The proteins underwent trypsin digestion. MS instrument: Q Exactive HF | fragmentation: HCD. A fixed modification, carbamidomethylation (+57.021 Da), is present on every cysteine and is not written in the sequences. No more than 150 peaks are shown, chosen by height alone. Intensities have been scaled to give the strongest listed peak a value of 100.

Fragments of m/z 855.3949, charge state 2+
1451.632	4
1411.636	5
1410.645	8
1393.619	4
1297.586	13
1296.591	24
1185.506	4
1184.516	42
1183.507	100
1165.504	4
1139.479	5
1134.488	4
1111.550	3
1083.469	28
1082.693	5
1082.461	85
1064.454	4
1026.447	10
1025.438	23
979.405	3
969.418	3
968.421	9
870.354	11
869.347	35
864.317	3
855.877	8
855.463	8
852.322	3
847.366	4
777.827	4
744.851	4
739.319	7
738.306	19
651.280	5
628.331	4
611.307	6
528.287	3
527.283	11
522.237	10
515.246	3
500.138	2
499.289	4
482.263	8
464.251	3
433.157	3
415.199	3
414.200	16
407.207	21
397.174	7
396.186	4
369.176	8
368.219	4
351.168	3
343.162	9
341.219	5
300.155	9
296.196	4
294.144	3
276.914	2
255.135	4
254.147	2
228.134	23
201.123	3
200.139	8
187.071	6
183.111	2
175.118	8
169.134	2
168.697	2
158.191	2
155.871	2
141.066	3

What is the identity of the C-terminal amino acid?
It is arginine (R).

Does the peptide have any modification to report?
The answer is no.

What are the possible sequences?
ADLNLTGGVMSEDTMR
Est. probability: 99%

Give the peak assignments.
y1 (175.118), b2 (187.071), internal LN-CO (200.139), internal LN (228.134), b3 (300.155), internal LNL (341.219), internal DLN (343.162), b4-H2O (396.186), b4-NH3 (397.174), y3 (407.207), b4 (414.200), b4 isotope (415.199), internal SEDT (433.157), a5 (499.289), y4 (522.237), b5 (527.283), b5 isotope (528.287), b6-NH3 (611.307), b6 (628.331), y5 (651.280), y6 (738.306), y7-NH3 (852.322), y7 (869.347), y7 isotope (870.354), y8 (968.421), y8 isotope (969.418), y9 (1025.438), y9 isotope (1026.447), y10-H2O (1064.454), y10 (1082.461), y10 isotope (1083.469), y11-H2O (1165.504), y11 (1183.507), y11 isotope (1184.516), y12 (1296.591), y12 isotope (1297.586), y13-NH3 (1393.619), y13 (1410.645), y13 isotope (1411.636)